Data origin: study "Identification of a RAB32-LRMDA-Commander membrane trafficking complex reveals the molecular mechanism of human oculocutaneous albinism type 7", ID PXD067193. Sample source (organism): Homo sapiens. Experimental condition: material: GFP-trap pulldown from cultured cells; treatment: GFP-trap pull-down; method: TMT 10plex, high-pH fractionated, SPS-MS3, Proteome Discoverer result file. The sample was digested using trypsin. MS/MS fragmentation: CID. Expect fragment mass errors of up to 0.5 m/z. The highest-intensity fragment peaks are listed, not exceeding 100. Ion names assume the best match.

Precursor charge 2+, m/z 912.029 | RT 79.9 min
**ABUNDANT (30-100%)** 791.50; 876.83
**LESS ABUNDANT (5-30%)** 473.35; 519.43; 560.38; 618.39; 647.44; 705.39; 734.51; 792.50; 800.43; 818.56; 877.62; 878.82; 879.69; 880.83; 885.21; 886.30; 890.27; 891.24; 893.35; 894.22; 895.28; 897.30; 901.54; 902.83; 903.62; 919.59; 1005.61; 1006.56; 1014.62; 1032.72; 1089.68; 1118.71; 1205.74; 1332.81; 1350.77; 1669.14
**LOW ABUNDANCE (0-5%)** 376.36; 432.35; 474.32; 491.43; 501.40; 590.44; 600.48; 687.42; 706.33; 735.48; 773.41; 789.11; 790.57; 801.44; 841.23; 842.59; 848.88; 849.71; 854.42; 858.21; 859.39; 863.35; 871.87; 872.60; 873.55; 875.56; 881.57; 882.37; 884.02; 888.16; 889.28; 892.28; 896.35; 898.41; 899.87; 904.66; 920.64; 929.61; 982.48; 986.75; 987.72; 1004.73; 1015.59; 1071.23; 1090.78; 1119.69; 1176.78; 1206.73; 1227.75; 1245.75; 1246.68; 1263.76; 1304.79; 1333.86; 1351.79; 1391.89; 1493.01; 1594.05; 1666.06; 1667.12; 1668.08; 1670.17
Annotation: 376.36 y1 +K[TMT6plex]; 473.35 y2 +P; 560.38 y3 +S; 647.44 y4 +S; 734.51 y5 +S; 791.50 y6 +G; 1005.61 y8 +TI; 1118.71 y9 +L; 1205.74 y10 +S; 1304.79 y11 +V; 1391.89 y12 +S; 432.35 b2 +[TMT6plex]-TT; 519.43 b3 +S; 618.39 b4 +V; 705.39 b5 +S; 818.56 b6 +L; 919.59 b7 +T; 1032.72 b8 +I; 1089.68 b9 +G; 1176.78 b10 +S; 1263.76 b11 +S; 1350.77 b12 +S; 501.40 b3-H2O; 600.48 b4-H2O; 687.42 b5-H2O; 800.43 b6-H2O; 901.54 b7-H2O; 1014.62 b8-H2O; 1245.75 b11-H2O; 1332.81 b12-H2O; 491.43 a3; 590.44 a4; 790.57 a6; 902.83 p-H2O++; 474.32 y2 isotope; 706.33 b5 isotope; 735.48 y5 isotope; 792.50 y6 isotope; 801.44 b6-H2O isotope; 920.64 b7 isotope; 1006.56 y8 isotope; 1015.59 b8-H2O isotope; 1090.78 b9 isotope; 1119.69 y9 isotope; 1206.73 y10 isotope; 1246.68 b11-H2O isotope; 1333.86 b12-H2O isotope; 1351.79 b12 isotope
Candidate: [TMT6plex]-TTSVSLTIGSSSPK[TMT6plex] - firm, 99%
PTMs: a TMT 6/10/11-plex tag on the N-terminus and a TMT 6/10/11-plex tag on K14; Formula: C73[13C]8H141N17[15N]2O27; Calculated monoisotopic mass: 1822.0453 Da; Protein match: Palladin (PALLD, Q8WX93); Protein positions: 390-403